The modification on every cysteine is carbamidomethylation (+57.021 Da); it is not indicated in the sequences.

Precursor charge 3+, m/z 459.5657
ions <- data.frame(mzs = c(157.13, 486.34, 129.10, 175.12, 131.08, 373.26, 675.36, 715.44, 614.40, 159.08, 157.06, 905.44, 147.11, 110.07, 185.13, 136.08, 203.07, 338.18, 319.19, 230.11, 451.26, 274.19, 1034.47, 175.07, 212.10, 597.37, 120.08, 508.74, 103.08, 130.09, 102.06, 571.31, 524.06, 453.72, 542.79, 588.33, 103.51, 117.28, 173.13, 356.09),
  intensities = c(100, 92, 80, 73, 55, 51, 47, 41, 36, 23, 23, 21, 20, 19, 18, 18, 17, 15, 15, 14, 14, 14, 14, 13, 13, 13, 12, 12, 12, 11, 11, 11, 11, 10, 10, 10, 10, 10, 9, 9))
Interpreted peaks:
  175.12 y1
  338.18 y2
  451.26 y3
  588.33 y4
  675.36 y5
  905.44 y7
  185.13 b2
  508.74 y8-18(2+)
  157.13 a2
  102.06 imm. E
  110.07 imm. H
  136.08 imm. Y
Match: ALSAETESHIYR (prob. 99%)
Molecular formula: C59H93N17O21
Calculated monoisotopic mass: 1375.6732 Da
Precursor mass error: +1.5 ppm
Bonds covered: 7 of 11
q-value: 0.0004
From protein: Transmembrane reductase CYB561D2 (CYB561D2, O14569)
Residues: 2-13
Protein's organism: Homo sapiens

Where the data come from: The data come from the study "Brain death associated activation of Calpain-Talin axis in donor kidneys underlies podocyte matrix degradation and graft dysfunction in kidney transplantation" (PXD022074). The specimen is from Homo sapiens. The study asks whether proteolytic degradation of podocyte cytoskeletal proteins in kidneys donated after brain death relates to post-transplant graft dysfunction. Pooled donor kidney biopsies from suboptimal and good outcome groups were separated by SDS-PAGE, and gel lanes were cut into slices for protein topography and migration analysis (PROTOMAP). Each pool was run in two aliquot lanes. Experimental condition: run type: fraction series; material: kidney cortex biopsy, pooled; fraction: gel slice 05. Protease for the digest: trypsin. The data come from Q Exactive HF.